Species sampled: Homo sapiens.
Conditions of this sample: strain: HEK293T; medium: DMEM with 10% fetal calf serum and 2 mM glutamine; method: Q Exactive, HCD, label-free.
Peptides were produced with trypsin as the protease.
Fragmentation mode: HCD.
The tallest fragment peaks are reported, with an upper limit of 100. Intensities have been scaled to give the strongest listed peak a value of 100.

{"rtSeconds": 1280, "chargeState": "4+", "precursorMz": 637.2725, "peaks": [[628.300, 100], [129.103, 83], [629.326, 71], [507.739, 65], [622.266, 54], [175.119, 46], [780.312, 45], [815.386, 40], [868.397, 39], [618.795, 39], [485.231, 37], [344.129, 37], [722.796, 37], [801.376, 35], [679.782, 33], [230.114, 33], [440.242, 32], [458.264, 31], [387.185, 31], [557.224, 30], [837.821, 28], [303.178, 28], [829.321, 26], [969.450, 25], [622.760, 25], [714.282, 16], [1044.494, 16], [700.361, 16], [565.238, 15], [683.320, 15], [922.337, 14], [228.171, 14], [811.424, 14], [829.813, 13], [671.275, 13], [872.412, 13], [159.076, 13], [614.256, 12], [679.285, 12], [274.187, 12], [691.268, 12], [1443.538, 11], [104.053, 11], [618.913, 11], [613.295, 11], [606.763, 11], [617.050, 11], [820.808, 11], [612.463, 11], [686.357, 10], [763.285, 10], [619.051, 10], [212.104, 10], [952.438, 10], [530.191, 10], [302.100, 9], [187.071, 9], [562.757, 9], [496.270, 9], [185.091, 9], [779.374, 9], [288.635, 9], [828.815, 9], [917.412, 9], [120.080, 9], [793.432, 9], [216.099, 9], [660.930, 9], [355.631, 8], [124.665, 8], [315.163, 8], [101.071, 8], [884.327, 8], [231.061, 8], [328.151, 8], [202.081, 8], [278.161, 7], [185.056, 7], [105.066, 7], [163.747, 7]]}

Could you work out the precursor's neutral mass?
2545.061 Da, the result of (m/z minus 1.00728) times 4.

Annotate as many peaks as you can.
mz,ion
101.071,Imm-Q
104.053,Imm-M
175.119,y1
228.171,b2
278.161,b5++
302.100,internal DAD
303.178,y2
328.151,internal TEP
344.129,internal PMD
440.242,y3
458.264,b4
485.231,y8++
530.191,internal PMDAD
565.238,y9++
622.266,y10++
679.285,y11++
683.320,y5
686.357,b6
714.282,y12-NH3++
722.796,y12++
780.312,y13++
801.376,b7
828.815,y14-H2O++
829.321,y14-NH3++
837.821,y14++
868.397,y7
872.412,b8
922.337,y16-NH3++
952.438,y8-NH3
969.450,y8

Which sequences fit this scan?
  VKTEPMDADDSNNC(cam)TGQNEHQR	0.99

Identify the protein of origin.
Mediator of RNA polymerase II transcription subunit 7 (MED7, O43513), residues 184 to 205.

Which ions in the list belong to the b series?
b2, b4, b5, b6, b7 and b8.